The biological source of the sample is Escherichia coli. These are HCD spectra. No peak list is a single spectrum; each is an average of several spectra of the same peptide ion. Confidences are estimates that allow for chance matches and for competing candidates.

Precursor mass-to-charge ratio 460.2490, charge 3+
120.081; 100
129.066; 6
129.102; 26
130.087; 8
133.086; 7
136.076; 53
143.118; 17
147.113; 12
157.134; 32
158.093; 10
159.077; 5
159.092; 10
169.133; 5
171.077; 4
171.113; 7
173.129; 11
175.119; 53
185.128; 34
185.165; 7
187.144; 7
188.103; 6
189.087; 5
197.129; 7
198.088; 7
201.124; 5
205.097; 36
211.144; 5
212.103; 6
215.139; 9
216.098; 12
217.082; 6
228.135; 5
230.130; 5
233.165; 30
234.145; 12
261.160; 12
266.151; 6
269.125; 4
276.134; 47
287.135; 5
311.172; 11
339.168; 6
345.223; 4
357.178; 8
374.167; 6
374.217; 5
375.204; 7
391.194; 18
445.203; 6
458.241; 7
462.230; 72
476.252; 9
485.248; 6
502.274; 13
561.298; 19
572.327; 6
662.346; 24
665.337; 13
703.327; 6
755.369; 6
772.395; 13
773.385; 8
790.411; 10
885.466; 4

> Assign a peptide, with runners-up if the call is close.
FLNTLQTVASER
Certainty: 99%

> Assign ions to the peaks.
120.081 → imm. F
462.230 → y4
175.119 → y1
233.165 → a2
662.346 → y6
561.298 → y5
391.194 → y3
143.118 → internal VA-CO
772.395 → y7-H2O
216.098 → internal NT
261.160 → b2
173.129 → internal TV-CO
158.093 → y1-NH3
790.411 → y7
215.139 → internal TL
476.252 → b4
773.385 → y7-NH3
187.144 → internal TL-CO
171.113 → internal VA
458.241 → b4-H2O
197.129 → internal TL-H2O
375.204 → b3
198.088 → internal NT-H2O
374.167 → y3-NH3
217.082 → internal SE
445.203 → y4-NH3
188.103 → internal NT-CO
287.135 → y2-NH3
228.135 → internal LN
189.087 → internal SE-CO
159.077 → internal AS
201.124 → internal TV

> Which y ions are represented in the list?
y1, y3, y4, y5, y6 and y7.

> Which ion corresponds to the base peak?
Identity of m/z 120.081: imm. F - the immonium ion of phenylalanine.